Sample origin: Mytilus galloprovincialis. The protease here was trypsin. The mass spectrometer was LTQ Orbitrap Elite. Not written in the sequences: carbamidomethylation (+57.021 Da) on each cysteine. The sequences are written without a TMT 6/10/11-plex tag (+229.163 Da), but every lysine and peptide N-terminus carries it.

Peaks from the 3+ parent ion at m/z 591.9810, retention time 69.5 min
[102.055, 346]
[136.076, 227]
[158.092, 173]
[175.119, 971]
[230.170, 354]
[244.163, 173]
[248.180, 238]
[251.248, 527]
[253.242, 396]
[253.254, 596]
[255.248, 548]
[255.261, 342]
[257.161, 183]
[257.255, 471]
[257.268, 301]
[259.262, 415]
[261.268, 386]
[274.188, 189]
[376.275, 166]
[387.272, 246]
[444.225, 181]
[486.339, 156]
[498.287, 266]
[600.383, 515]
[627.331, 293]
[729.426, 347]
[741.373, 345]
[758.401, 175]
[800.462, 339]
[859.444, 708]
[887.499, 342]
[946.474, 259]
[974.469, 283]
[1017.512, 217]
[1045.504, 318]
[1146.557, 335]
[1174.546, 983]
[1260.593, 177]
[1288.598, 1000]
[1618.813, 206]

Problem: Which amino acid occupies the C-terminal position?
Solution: Arginine, written R.

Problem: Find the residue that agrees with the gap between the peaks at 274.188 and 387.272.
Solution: A residue mass of 113.084, that of leucine or isoleucine (L/I), matches the observed gap of 113.084.

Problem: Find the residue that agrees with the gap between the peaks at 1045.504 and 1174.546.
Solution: The observed gap, 129.042, agrees with the residue mass of glutamate (E), 129.043.

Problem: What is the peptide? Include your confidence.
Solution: REENESAENVLVR - almost certain

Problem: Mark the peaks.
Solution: 102.055 is immonium E, 158.092 is y1-NH3+, 175.119 is y1+, 230.170 is tag ion, 257.161 is y2-NH3+, 274.188 is y2+, 387.272 is y3+, 444.225 is b5++, 486.339 is y4+, 498.287 is b2-NH3+, 600.383 is y5+, 627.331 is b3-NH3+, 729.426 is y6+, 741.373 is b4-NH3+, 758.401 is b4+, 800.462 is y7+, 887.499 is y8+, 946.474 is a6+, 974.469 is b6+, 1017.512 is a7+, 1045.504 is b7+, 1146.557 is a8+, 1174.546 is b8+, 1288.598 is b9+

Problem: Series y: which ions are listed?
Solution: y1, y2, y3, y4, y5, y6, y7 and y8.